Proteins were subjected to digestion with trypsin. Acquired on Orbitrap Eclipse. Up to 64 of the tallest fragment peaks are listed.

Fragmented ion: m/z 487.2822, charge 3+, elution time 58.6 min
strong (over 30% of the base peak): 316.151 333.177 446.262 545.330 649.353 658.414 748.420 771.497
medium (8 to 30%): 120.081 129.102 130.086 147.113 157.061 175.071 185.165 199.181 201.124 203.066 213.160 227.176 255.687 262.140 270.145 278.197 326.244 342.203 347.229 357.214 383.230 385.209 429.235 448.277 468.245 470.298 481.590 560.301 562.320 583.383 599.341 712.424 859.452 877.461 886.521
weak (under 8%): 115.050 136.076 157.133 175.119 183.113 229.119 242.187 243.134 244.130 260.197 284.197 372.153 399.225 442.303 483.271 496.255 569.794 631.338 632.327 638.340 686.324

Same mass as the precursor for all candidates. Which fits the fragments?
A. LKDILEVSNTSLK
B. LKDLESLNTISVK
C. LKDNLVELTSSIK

Pick A, LKDILEVSNTSLK. Matched ions (b and y): 13 for A, 5 for B and 6 for C.

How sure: near certain
Fragment matches: y1-H2O 129.102 | y1-NH3 130.086 | y1 147.113 | b2 242.187 | y2 260.197 | int(EVS) 316.151 | int(DIL) 342.203 | y3 347.229 | b3 357.214 | int(LEVS) 429.235 | a4 442.303 | y4 448.277 | b4 470.298 | y5 562.320 | b5 583.383 | y6-H2O 631.338 | y6-NH3 632.327 | y6 649.353 | b6 712.424 | y7 748.420 | y8-H2O 859.452 | y8 877.461